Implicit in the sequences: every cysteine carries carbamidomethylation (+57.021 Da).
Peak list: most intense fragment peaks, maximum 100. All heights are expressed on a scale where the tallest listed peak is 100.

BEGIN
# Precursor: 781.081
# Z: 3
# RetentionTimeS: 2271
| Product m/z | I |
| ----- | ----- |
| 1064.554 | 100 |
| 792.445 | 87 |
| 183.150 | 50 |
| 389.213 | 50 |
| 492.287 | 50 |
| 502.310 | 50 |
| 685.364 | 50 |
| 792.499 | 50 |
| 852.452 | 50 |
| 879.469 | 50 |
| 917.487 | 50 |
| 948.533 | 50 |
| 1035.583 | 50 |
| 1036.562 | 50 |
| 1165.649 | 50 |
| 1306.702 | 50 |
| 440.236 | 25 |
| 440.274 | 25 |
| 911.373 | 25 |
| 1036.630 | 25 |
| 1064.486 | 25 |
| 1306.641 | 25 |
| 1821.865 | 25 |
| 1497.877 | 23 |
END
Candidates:
1) IFAGIYDVANIESGVSTLSSAVK (prob. 90%)
Elemental formula: C105H169N25O35; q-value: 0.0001; Observed mass: 2340.221 Da; Stretches of unproven order: I1-G4, Y6-V8, A9-N10, I11-E12, G14-V15, S16-K23
Fragment matches: b10 = 1064.554; y8 = 792.445; b4 = 389.213; b5 = 502.310; b8 = 879.469; y10 = 948.533; y11 = 1035.583; a10 = 1036.562; b12 = 1306.702

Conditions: Conditions of this sample: organism: Schwanniomyces etchellsii; strain: CECT 11406; material: yeast cells. Cleaved with trypsin. Which instrument? TripleTOF 6600+.